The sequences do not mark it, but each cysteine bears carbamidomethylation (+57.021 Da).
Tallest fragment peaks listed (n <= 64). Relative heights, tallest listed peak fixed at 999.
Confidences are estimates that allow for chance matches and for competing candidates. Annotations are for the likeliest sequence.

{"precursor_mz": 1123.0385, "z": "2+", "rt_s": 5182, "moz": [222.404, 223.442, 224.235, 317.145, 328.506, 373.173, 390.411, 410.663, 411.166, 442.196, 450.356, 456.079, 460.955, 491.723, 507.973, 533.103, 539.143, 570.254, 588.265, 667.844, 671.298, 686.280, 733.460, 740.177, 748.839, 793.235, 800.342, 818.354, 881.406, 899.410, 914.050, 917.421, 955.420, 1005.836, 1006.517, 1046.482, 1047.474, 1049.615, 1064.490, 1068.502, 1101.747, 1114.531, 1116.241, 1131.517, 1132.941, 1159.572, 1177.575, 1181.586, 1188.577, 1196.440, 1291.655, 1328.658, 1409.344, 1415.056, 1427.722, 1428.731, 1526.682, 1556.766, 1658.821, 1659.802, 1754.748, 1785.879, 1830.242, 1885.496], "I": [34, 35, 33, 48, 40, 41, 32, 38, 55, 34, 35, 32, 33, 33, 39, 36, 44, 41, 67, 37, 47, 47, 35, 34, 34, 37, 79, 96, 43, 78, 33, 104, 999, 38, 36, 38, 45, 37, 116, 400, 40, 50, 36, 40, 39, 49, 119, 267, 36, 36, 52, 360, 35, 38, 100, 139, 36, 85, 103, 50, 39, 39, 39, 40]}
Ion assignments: 686.280 y5, 955.420 y8 +PTA, 1068.502 y9 +L, 1181.586 y10 +L, 1328.658 y11 +F, 1427.722 y12 +V, 1556.766 y13 +E, 1785.879 y15 +QT, 373.173 b4, 588.265 b6 +SQ, 818.354 b8 +TE, 917.421 b9 +V, 1064.490 b10 +F, 1177.575 b11 +L, 442.196 b5-H2O, 570.254 b6-H2O, 671.298 b7-H2O, 800.342 b8-H2O, 899.410 b9-H2O, 1046.482 b10-H2O, 1159.572 b11-H2O, 1114.531 parent-NH3^2, 317.145 internal TSQ, 1428.731 y12 isotope
Potential peptides: {"DGVTSQTEVFLLPTACSYEK": 0.99}
Elemental formula: C98H153N23O35S
Precursor mass error: +0.2 ppm
Explained intensity: 68%
Cleavages seen: 10 of 19
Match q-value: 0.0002
Precursor neutral mass: 2244.062 Da

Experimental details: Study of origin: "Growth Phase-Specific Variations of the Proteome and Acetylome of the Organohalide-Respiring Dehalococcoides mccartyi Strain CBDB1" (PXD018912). Origin (species): Dehalococcoides mccartyi CBDB1. Conditions of this sample: strain: CBDB1; material: cells; medium: carbonate-buffered synthetic medium with acetate, hydrogen and 1,2,3-trichlorobenzene. Protein cleavage by trypsin.